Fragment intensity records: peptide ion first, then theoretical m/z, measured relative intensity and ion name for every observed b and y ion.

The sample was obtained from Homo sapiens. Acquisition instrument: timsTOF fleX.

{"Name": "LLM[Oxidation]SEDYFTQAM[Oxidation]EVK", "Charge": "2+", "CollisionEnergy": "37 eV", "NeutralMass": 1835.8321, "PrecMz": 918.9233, "ions": [[227.175,65,"b2"],[374.211,43,"b3"],[375.224,79,"y3"],[461.243,49,"b4"],[522.259,60,"y4"],[590.285,54,"b5"],[593.296,100,"y5"],[705.312,10,"b6"],[721.355,53,"y6"],[822.403,48,"y7"],[868.376,58,"b7"],[969.471,46,"y8"],[1015.444,41,"b8"],[1132.534,17,"y9"],[1244.550,20,"b10"],[1247.561,63,"y10"],[1591.666,18,"b13"]]}

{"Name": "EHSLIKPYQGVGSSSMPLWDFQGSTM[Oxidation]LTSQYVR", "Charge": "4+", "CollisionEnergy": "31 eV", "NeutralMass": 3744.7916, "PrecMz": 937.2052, "ions": [[437.251,55,"y3"],[565.309,48,"y4"],[652.341,100,"y5"],[753.389,64,"y6"],[851.417,48,"b16++"],[866.473,60,"y7"],[1013.508,24,"y8"],[1107.038,76,"b20++"],[1114.556,59,"y9"],[1201.588,42,"y10"],[1219.062,67,"y21++"],[1244.602,27,"b22++"],[1252.668,35,"b11"],[1258.610,66,"y11"]]}

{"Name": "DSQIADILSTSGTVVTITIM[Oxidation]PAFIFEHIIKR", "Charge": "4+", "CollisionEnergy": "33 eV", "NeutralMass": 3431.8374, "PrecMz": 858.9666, "ions": [[743.357,83,"b7"],[856.441,55,"b8"],[866.484,100,"y14++"],[943.473,67,"b9"],[1023.084,53,"y17++"],[1055.636,17,"y8"],[1487.759,30,"b15"]]}

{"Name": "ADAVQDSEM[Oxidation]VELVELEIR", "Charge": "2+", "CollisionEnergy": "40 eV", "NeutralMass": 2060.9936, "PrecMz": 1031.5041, "ions": [[357.177,60,"b4"],[417.246,51,"y3"],[485.235,100,"b5"],[530.330,77,"y4"],[600.262,67,"b6"],[659.372,73,"y5"],[687.294,52,"b7"],[758.441,12,"y6"],[816.337,45,"b8"],[871.525,56,"y7"],[963.372,12,"b9"],[1000.567,13,"y8"],[1062.441,16,"b10"],[1099.636,95,"y9"],[1246.671,73,"y10"],[1375.714,32,"y11"],[1403.636,69,"b13"],[1462.746,12,"y12"]]}

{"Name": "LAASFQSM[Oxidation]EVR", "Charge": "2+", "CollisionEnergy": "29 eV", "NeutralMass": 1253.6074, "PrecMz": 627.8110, "ions": [[550.265,41,"y4"],[637.297,55,"y5"],[765.356,53,"y6"],[912.424,100,"y7"],[981.435,52,"b9"],[999.456,53,"y8"],[1070.494,47,"y9"],[1141.531,15,"y10"]]}

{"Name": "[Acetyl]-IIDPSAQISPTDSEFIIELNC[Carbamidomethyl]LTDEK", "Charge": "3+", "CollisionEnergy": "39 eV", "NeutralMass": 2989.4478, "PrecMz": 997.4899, "ions": [[492.230,100,"y4"],[568.298,8,"b5"],[1064.562,61,"b10"]]}

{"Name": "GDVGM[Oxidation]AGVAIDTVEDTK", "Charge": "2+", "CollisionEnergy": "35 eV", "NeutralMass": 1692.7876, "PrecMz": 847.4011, "ions": [[363.187,42,"y3"],[476.181,14,"b5"],[492.230,100,"y4"],[547.218,69,"b6"],[604.240,47,"b7"],[692.346,61,"y6"],[703.308,54,"b8"],[774.345,46,"b9"],[807.373,53,"y7"],[887.429,13,"b10"],[920.457,80,"y8"],[991.494,54,"y9"],[1090.563,43,"y10"],[1103.504,57,"b12"],[1147.584,71,"y11"],[1202.572,67,"b13"],[1218.621,49,"y12"]]}

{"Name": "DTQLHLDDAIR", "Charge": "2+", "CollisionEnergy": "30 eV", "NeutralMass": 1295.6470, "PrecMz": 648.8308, "ions": [[345.140,79,"b3"],[359.240,100,"y3"],[589.294,45,"y5"],[595.283,62,"b5"],[702.378,68,"y6"],[708.367,79,"b6"],[823.394,49,"b7"],[839.437,48,"y7"],[938.421,11,"b8"],[952.521,45,"y8"],[1122.543,22,"b10"]]}

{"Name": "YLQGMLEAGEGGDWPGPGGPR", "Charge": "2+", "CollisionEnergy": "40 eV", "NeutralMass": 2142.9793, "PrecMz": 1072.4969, "ions": [[277.155,100,"b2"],[593.275,42,"b5"],[637.342,55,"y7"],[706.359,46,"b6"],[823.421,39,"y8"],[835.402,26,"b7"],[906.439,35,"b8"],[1092.503,38,"b10"],[1238.555,8,"y13"],[1321.573,36,"b13"],[1438.635,8,"y15"]]}

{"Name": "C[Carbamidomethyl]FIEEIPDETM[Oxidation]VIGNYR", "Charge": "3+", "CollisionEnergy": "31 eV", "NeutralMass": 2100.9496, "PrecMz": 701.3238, "ions": [[308.106,45,"b2"],[338.182,44,"y2"],[421.190,35,"b3"],[434.721,38,"y7++"],[452.225,39,"y3"],[485.245,26,"y8++"],[509.247,100,"y4"],[549.766,32,"y9++"],[550.233,42,"b4"],[607.280,47,"y10++"],[622.331,68,"y5"],[655.806,92,"y11++"],[679.276,76,"b5"],[721.399,75,"y6"],[776.869,37,"y13++"],[792.360,89,"b6"],[868.435,45,"y7"],[889.412,11,"b7"],[897.933,56,"y15++"],[969.482,29,"y8"],[971.467,28,"y16++"],[1004.439,28,"b8"],[1098.525,5,"y9"],[1133.482,35,"b9"],[1213.552,15,"y10"],[1234.530,19,"b10"],[1310.604,24,"y11"],[1381.565,7,"b11"]]}